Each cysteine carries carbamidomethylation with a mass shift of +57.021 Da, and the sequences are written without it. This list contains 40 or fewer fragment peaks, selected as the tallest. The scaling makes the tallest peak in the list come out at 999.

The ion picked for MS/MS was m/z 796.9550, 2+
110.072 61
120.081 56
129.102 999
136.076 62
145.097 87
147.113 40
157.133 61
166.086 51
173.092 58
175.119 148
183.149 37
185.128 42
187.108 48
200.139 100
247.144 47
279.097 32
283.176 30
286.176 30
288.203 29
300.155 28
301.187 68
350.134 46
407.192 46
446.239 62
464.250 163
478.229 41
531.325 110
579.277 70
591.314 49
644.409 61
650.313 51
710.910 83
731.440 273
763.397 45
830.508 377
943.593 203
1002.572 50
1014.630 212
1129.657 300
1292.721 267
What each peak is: 175.119 is y1 +R, 288.203 is y2 +I, 531.325 is y5 +GSV, 644.409 is y6 +L, 731.440 is y7 +S, 830.508 is y8 +V, 943.593 is y9 +I, 1014.630 is y10 +A, 1129.657 is y11 +D, 1292.721 is y12 +Y, 710.910 is y13(2+) +K, 173.092 is b2 +TA, 301.187 is b3 +K, 464.250 is b4 +Y, 579.277 is b5 +D, 650.313 is b6 +A, 763.397 is b7 +I, 283.176 is b3-H2O, 446.239 is b4-H2O, 145.097 is a2, 157.133 is int. AI-CO, 185.128 is int. AI, 187.108 is int. VS, 200.139 is int. AK, 279.097 is int. YD, 300.155 is int. DAI, 350.134 is int. YDA, 407.192 is int. KYD, 478.229 is int. AKYD, 136.076 is imm. Y
Potential peptides:
* TAKYDAIVSLGSVIR, 99%
Error: +1.3 ppm
Intensity explained: 69%
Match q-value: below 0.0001
Protein match: 6,7-dimethyl-8-ribityllumazine synthase (ribH, B6EI99)
Taxon: Aliivibrio salmonicida
Measured neutral mass: 1591.895 Da
Stretches of unproven order: T1-A2, G11-V13

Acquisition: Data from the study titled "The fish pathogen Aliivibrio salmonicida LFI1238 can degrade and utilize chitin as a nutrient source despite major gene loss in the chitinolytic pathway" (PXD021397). Derived from Aliivibrio salmonicida LFI1238. Experimental condition: strain: LFI1238; medium: minimal medium with 1% beta-chitin as sole carbon source; time: mid-exponential phase. Proteins were subjected to digestion with trypsin. The instrument in this experiment was Q Exactive; ions were fragmented by HCD.